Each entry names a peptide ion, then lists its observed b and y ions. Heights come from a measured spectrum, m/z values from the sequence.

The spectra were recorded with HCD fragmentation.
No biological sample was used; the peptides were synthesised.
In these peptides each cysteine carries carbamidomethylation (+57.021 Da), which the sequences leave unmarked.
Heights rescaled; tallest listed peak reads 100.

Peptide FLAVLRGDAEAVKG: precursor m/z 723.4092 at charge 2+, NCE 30
- 204.134 (I=79) y2
- 261.160 (I=15) b2
- 303.203 (I=14) y3
- 332.197 (I=11) b3
- 374.240 (I=8) y4
- 431.265 (I=3) b4
- 472.272 (I=3) b9++
- 503.282 (I=2) y5
- 536.793 (I=13) b10++
- 557.814 (I=1) y11++
- 572.311 (I=10) b11++
- 574.320 (I=9) y6
- 593.333 (I=4) y12++
- 649.875 (I=3) y13++
- 700.450 (I=4) b6
- 746.368 (I=2) y8
- 872.499 (I=15) b8
- 902.469 (I=2) y9
- 943.536 (I=4) b9
- 1015.553 (I=4) y10
- 1072.579 (I=24) b10
- 1114.621 (I=2) y11
- 1143.616 (I=63) b11
- 1185.659 (I=7) y12
- 1242.684 (I=100) b12

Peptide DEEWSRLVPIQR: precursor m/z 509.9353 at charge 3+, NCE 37
- 175.119 (I=21) y1
- 245.077 (I=27) b2
- 257.161 (I=13) y4++
- 303.178 (I=8) y2
- 374.119 (I=5) b3
- 402.170 (I=6) b6++
- 416.262 (I=10) y3
- 441.288 (I=2) y7++
- 484.804 (I=17) y8++
- 513.314 (I=100) y4
- 577.843 (I=42) y9++
- 612.383 (I=6) y5
- 642.365 (I=59) y10++
- 706.886 (I=3) y11++
- 725.467 (I=5) y6
- 803.332 (I=21) b6
- 916.416 (I=12) b7
- 1015.484 (I=2) b8

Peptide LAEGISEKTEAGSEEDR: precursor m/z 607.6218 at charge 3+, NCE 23
- 175.119 (I=4) y1
- 185.128 (I=35) b2
- 314.171 (I=12) b3
- 371.193 (I=8) b4
- 382.164 (I=4) y7++
- 484.277 (I=12) b5
- 529.772 (I=4) b10++
- 548.231 (I=4) y4
- 561.257 (I=4) y10++
- 565.290 (I=4) b11++
- 625.778 (I=4) y11++
- 635.263 (I=8) y5
- 669.294 (I=62) y12++
- 692.285 (I=15) y6
- 725.836 (I=12) y13++
- 754.347 (I=50) y14++
- 763.322 (I=12) y7
- 818.868 (I=100) y15++
- 854.387 (I=38) y16++

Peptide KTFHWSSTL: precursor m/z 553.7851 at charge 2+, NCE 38
- 132.102 (I=77) y1
- 230.150 (I=6) b2
- 233.150 (I=86) y2
- 257.642 (I=2) b4++
- 320.182 (I=7) y3
- 350.682 (I=4) b5++
- 377.218 (I=5) b3
- 394.198 (I=16) b6++
- 407.214 (I=3) y4
- 437.714 (I=7) b7++
- 488.238 (I=3) b8++
- 514.277 (I=100) b4
- 593.293 (I=3) y5
- 700.357 (I=28) b5
- 730.352 (I=11) y6
- 787.389 (I=19) b6
- 874.421 (I=13) b7
- 877.420 (I=4) y7
- 975.468 (I=6) b8
- 978.468 (I=2) y8

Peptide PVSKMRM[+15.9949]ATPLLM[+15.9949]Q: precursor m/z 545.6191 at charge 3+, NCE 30
- 147.076 (I=74) y1
- 197.128 (I=18) b2
- 284.160 (I=5) b3
- 294.112 (I=43) y2
- 407.196 (I=5) y3
- 459.238 (I=1) b8++
- 509.762 (I=15) b9++
- 546.781 (I=4) y9++
- 558.289 (I=12) b10++
- 614.831 (I=100) b11++
- 617.333 (I=3) y5
- 671.373 (I=90) b12++
- 699.397 (I=3) b6
- 744.890 (I=20) b13++
- 917.470 (I=2) b8
- 1018.517 (I=4) b9
- 1228.654 (I=5) b11
- 1341.738 (I=1) b12

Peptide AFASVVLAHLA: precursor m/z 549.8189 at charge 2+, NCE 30
- 203.139 (I=9) y2
- 219.113 (I=100) b2
- 290.150 (I=24) b3
- 340.198 (I=41) y3
- 377.182 (I=7) b4
- 411.235 (I=26) y4
- 476.250 (I=5) b5
- 524.319 (I=35) y5
- 623.388 (I=56) y6
- 722.456 (I=22) y7
- 809.488 (I=43) y8
- 880.525 (I=59) y9